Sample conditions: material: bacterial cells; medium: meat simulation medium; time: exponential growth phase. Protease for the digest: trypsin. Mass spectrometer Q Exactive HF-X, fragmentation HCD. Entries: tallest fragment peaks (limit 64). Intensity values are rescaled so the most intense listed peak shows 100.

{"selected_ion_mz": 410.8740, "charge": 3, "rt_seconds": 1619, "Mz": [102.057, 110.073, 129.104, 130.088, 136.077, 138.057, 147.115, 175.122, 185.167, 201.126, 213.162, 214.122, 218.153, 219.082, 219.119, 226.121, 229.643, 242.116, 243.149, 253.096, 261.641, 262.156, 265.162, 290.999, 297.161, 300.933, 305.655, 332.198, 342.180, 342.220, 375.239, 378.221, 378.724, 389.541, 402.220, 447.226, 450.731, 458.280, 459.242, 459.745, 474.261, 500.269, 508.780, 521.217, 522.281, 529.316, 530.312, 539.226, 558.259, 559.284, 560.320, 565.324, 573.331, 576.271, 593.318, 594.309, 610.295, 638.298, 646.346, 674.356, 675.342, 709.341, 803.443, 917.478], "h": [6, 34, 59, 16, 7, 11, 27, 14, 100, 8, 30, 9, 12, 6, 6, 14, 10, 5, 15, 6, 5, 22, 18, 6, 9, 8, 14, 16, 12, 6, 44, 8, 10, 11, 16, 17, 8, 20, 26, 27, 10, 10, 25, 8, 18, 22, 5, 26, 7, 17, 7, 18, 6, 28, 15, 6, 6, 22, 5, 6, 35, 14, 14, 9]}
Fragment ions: y1 at 175.122, y2 at 262.156, y3 at 375.239, y4 at 522.281, y4^2 at 261.641, y5 at 593.318, y5^2 at 297.161, b6 at 539.226, b7 at 638.298, b8 at 709.341, y4-CH4SO at 458.280, y4-CH4SO^2 at 229.643, y5-CH4SO at 529.316, y5-CH4SO^2 at 265.162, b6-H2O at 521.217, parent-CH4SO^3 at 389.541, imm H at 110.073
Peptide call: AAHDSGVAM[Oxidation]ISR
Est. probability: 99%
Alternative assignments: n/a
Formula: C49H83N17O18S
Precursor mass error: +14.5 ppm
Bonds covered: 6 of 11
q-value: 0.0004